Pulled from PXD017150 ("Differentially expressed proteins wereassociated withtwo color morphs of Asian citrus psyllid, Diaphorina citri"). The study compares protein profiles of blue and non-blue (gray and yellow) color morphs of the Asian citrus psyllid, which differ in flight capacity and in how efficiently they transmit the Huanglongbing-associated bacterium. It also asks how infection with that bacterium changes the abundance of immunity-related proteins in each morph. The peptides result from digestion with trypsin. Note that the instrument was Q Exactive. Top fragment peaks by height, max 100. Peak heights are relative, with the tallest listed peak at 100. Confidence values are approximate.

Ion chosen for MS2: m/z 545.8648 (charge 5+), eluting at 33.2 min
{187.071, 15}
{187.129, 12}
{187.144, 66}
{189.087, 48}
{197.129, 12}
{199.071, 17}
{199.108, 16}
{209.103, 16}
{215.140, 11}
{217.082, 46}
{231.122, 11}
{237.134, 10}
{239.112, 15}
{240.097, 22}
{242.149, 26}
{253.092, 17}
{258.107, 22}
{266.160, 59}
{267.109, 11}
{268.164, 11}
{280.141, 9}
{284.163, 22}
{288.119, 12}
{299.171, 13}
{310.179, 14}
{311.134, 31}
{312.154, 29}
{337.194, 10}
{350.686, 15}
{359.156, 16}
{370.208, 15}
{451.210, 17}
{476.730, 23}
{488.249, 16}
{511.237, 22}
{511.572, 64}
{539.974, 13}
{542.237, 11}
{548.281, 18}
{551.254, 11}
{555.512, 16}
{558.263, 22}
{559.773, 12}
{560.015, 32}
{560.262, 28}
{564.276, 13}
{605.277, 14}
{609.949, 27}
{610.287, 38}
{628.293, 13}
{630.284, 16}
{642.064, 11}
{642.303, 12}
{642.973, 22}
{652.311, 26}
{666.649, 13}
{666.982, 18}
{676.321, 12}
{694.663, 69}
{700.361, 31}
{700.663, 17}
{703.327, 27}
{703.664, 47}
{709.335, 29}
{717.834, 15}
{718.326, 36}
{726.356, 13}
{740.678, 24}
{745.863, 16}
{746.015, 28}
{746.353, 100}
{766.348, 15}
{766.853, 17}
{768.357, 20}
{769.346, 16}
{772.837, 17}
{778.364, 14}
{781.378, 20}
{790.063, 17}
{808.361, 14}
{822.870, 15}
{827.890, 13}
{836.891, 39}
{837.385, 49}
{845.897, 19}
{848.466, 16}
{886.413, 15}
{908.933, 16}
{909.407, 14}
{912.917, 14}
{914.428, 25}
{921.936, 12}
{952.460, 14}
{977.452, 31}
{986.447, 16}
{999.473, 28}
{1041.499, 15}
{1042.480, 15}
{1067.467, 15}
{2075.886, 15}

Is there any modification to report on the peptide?
No modification to report.

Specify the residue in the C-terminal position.
That is histidine (H).

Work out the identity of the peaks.
mz,ion
700.361,y6
350.686,y6(2+)
952.460,y8
476.730,y8(2+)
1067.467,y9
745.863,y13(2+)
781.378,y14(2+)
845.897,y15(2+)
914.428,y16(2+)
609.949,y16(3+)
642.973,y17(3+)
999.473,y18(2+)
666.649,y18(3+)
709.335,y19(3+)
258.107,b3
359.156,b4
266.160,y2-18
836.891,y15-18(2+)
837.385,y15-17(2+)
240.097,b3-18
280.141,HAA internal
288.119,ADT internal
299.171,QAV internal
370.208,LQQ internal
610.287,y16(3+) M+1
666.982,y18(3+) M+1

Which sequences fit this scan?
{"AADTLQQAVHEATGHKDHDHAAHKH": "99%"}